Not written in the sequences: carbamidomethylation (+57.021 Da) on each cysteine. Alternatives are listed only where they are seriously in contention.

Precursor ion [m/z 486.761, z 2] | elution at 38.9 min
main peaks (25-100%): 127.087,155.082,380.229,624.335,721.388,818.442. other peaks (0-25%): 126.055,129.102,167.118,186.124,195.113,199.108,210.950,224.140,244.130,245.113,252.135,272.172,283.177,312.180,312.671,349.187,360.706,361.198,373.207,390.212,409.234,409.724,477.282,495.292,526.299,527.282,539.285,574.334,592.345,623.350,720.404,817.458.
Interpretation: GPPPPPGQ[Deamidated]PK
Posterior probability: 0.98
Alternative assignments: none found
Modified residues: deamidation on Q8
Monoisotopic mass: 971.5076 Da
Share of listed intensity explained: 74%
Fragment annotation: y3 373.21; y5 527.28; y6 624.34; y6^2 312.67; y7 721.39; y7^2 361.20; y8 818.44; y8^2 409.72; b2 155.08; b3 252.14; b4 349.19; y1-H2O 129.10; a2 127.09; a3 224.14; internal PP-CO 167.12; internal PP 195.11

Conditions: This one is from Homo sapiens. Sample conditions: material: stimulated saliva; extract: LysC and trypsin digest; method: nano-LC C18 reversed phase, Q Exactive HF, top12 DDA HCD. MS/MS fragmentation: HCD.